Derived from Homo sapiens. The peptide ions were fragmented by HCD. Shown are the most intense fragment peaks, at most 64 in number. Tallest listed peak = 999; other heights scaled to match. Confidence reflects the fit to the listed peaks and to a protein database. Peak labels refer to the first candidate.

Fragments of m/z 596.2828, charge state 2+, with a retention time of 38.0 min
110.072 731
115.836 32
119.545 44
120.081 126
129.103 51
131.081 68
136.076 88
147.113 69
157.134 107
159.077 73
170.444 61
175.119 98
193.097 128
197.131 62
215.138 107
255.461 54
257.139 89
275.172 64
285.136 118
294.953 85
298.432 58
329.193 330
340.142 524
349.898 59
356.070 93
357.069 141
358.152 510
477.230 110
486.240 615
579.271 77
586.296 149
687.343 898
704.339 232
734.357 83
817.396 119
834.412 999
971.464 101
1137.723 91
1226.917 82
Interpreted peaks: 834.412 = y7, 687.343 = y6, 110.072 = H immonium, 486.240 = y8^2, 340.142 = b3-H2O, 358.152 = b3, 329.193 = y3, 586.296 = y5, 193.097 = a2, 120.081 = F immonium, 285.136 = y5-NH3^2, 477.230 = y8-H2O^2, 971.464 = y8, 175.119 = y1, 136.076 = Y immonium
ID: GYHFTQQ(+0.98)GPR - 0.55; else GYHFTQ(+0.98)QGPR - 0.40
The fragments leave the site open.
Precursor neutral mass: 1190.551 Da